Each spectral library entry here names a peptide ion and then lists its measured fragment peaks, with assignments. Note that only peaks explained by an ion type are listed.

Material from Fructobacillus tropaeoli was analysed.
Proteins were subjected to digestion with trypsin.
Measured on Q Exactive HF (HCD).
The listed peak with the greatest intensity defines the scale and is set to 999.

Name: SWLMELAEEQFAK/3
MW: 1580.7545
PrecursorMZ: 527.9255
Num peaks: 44
84.045 198 E-H2O immonium
84.081 82 K-NH3 immonium
86.097 999 L/I immonium
101.071 77 Q immonium
102.055 296 E immonium
104.053 59 M immonium
120.081 106 F immonium
129.102 92 y1-H2O
130.086 78 y1-NH3
147.113 157 y1
157.134 21 internal LA-CO
159.092 50 W immonium
173.092 71 internal AE-CO
185.129 24 internal LA
200.139 159 y2-H2O
201.087 86 internal AE
217.137 107 internal LM-CO
218.150 128 y2
233.096 20 internal ME-CO
240.097 36 internal EQ-H2O
245.132 69 internal LM
246.123 194 a2
258.107 54 internal EQ
261.090 84 internal ME
274.118 305 b2
300.170 22 internal WL
365.218 140 y3
369.193 40 b3-H2O
374.174 105 internal LME
387.203 190 b3
405.176 20 internal EQF
475.265 31 y4-H2O
476.253 66 y4-NH3
493.275 54 y4
500.231 20 b4-H2O
518.241 33 b4
604.309 26 y5-H2O
619.290 26 a5
622.318 93 y5
629.272 36 b5-H2O
647.283 36 b5
733.354 29 y6-H2O
751.362 77 y6
822.394 31 y7
ID confidence: 99%

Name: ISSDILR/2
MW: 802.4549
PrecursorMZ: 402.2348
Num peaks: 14
60.045 14 S immonium
86.097 999 L/I immonium
173.129 107 a2
175.119 78 y1
183.113 16 b2-H2O
201.123 57 b2
271.176 22 y2-NH3
288.203 21 y2
290.099 18 internal SSD
316.151 20 internal SDI
516.313 22 y4
603.346 122 y5
672.374 12 y6-H2O
690.378 195 y6
ID confidence: 98%

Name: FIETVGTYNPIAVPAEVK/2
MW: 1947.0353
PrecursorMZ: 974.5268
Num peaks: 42
70.066 53 P immonium
72.081 68 V immonium
84.081 23 K-NH3 immonium
86.097 239 L/I immonium
120.081 298 F immonium
129.102 34 y1-H2O
130.086 32 y1-NH3
136.075 35 Y immonium
147.113 74 y1
169.097 60 internal PA
173.128 35 internal TV-CO
201.122 34 internal TV
213.086 113 internal ET-H2O
231.096 51 internal ET
233.165 591 a2
243.134 50 internal IE
246.181 136 y2
258.145 23 internal TVG
261.159 453 b2
278.113 29 internal YN
282.180 60 internal PIA
298.139 202 internal PAE
325.188 27 internal NPI
326.171 93 internal IET-H2O
344.181 30 internal IET
357.213 47 y3-H2O
362.206 23 a3
375.226 44 y3
381.249 62 internal PIAV
390.203 148 b3
396.224 47 internal NPIA
397.207 189 internal VPAE
436.180 23 internal GTYN
446.256 27 y4
473.239 272 b4-H2O
488.247 20 internal YNPI
491.249 113 b4
525.303 30 y5-H2O
543.313 999 y5
572.307 62 b5-H2O
642.384 107 y6
713.417 55 y7
ID confidence: 99%

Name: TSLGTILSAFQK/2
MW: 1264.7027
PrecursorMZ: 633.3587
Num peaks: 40
74.061 189 a1
84.045 39 Q-NH3 immonium
84.081 40 K-NH3 immonium
86.097 999 L/I immonium
101.071 43 Q immonium
120.081 111 F immonium
129.103 65 y1-H2O
130.086 39 y1-NH3
143.118 20 internal LG-CO
147.113 59 y1
161.092 234 a2
171.076 97 b2-H2O
171.113 42 internal LG
173.128 73 internal SL-CO
187.144 30 internal TI-CO
189.087 279 b2
197.128 27 internal TI-H2O
201.124 47 internal SL
215.139 27 internal TI
254.149 99 internal LGT-H2O
257.162 52 y2-H2O
258.143 85 y2-NH3
272.159 57 internal LGT
275.171 89 y2
276.135 39 internal FQ
284.160 140 b3-H2O
306.146 21 internal SAF
341.182 23 b4-H2O
359.189 19 b4
385.245 21 internal LGTI
419.228 20 internal LSAF
422.240 112 y3
442.229 44 b5-H2O
454.265 20 y8(2+)
493.276 66 y4
555.314 22 b6-H2O
580.308 165 y5
693.392 141 y6
806.481 38 y7
964.547 19 y9
ID confidence: 99%

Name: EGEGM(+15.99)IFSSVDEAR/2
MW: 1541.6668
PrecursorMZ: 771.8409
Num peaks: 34
72.081 166 V immonium
84.045 113 E-H2O immonium
86.097 304 L/I immonium
102.055 289 a1
120.081 51 F immonium
159.076 63 a2
169.061 241 b2-H2O
175.119 278 y1
187.071 539 b2
205.064 344 internal GM(+15.99)
229.129 59 y2-NH3
233.132 120 internal M(+15.99)I-CO
233.164 55 internal IF-CO
244.093 100 internal GEG
246.156 443 y2
261.128 59 internal M(+15.99)I
261.160 54 internal IF
298.103 173 b3-H2O
316.098 155 internal EGM(+15.99)-H2O
318.148 76 internal GM(+15.99)I
334.108 113 internal EGM(+15.99)
355.124 999 b4-H2O
375.198 508 y3
447.187 49 internal EGM(+15.99)I
456.172 142 b5-CH4SO
490.224 282 y4
502.159 943 b5-H2O
520.168 89 b5
569.255 60 b6-CH4SO
589.292 156 y5
615.239 96 b6-H2O
676.325 271 y6
763.358 404 y7
910.425 129 y8
ID confidence: 99%